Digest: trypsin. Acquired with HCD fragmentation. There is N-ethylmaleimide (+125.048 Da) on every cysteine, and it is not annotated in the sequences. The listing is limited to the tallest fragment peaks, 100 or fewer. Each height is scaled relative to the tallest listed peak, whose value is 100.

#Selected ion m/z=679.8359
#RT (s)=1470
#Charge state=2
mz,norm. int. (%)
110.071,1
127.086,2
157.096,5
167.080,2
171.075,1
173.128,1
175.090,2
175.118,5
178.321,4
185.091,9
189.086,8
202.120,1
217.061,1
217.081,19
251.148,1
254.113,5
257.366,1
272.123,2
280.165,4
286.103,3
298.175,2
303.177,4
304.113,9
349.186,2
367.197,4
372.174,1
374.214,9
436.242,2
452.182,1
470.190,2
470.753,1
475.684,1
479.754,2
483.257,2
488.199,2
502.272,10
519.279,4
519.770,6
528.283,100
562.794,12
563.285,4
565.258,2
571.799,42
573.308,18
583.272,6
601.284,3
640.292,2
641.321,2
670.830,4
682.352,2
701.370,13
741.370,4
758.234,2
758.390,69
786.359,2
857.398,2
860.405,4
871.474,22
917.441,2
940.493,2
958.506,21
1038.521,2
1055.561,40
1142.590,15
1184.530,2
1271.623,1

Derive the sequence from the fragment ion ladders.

For precursor m/z 679.8359 and charge 2+: neutral mass 1357.657 Da.

From the C-terminus, the y series, with water plus one proton (19.018) as its origin:
y1 175.118: +156.100 = R
y2 303.177: +128.059 = Q
y3 374.214: +71.037 = A
y4 502.272: +128.058 = Q
y5 573.308: +71.036 = A
y6 701.370: +128.062 = Q
y7 758.390: +57.020 = G
y8 871.474: +113.084 = L/I
y9 958.506: +87.032 = S
y10 1055.561: +97.055 = P
y11 1142.590: +87.029 = S
y12 1271.623: +129.033 = E
What remains between the final y ion and the whole peptide (MH+)? 87.04 = S

b series (read from the N-terminus; start 1.007, a proton):
b2 217.081: +216.074 = tentatively D + T, or E + S, order unknown
b3 304.113: +87.032 = S
b5 488.199: +184.086 = tentatively P + S, order unknown
b6 601.284: +113.085 = L/I
b8 786.359: +185.075 = tentatively A + N, or G + Q, order unknown
b9 857.398: +71.039 = A

It matches SESPSLGQAQAQR, which is 1357.659 Da by calculation. Telling L from I takes more than these masses.

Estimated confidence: 0.99
Identified fragments:
m/z 157.096: internal-SP-CO
m/z 167.080: internal-SP-H2O
m/z 175.118: y1
m/z 185.091: internal-SP
m/z 189.086: a2
m/z 217.081: b2
m/z 254.113: internal-SPS-H2O
m/z 272.123: internal-SPS
m/z 280.165: internal-PSL-H2O
m/z 286.103: b3-H2O
m/z 298.175: internal-PSL
m/z 303.177: y2
m/z 304.113: b3
m/z 374.214: y3
m/z 436.242: y8(2+)
m/z 470.190: b5-H2O
m/z 470.753: y9-H2O(2+)
m/z 479.754: y9(2+)
m/z 483.257: internal-PSLGQ
m/z 488.199: b5
m/z 502.272: y4
m/z 519.279: y10-H2O(2+)
m/z 519.770: y10-NH3(2+)
m/z 528.283: y10(2+)
m/z 562.794: y11-H2O(2+)
m/z 563.285: y11-NH3(2+)
m/z 571.799: y11(2+)
m/z 573.308: y5
m/z 583.272: b6-H2O
m/z 601.284: b6
m/z 640.292: b7-H2O
m/z 670.830: precursor-H2O(2+)
m/z 701.370: y6
m/z 741.370: y7-NH3
m/z 758.390: y7
m/z 786.359: b8
m/z 857.398: b9
m/z 871.474: y8
m/z 940.493: y9-H2O
m/z 958.506: y9
m/z 1038.521: y10-NH3
m/z 1055.561: y10
m/z 1142.590: y11
m/z 1271.623: y12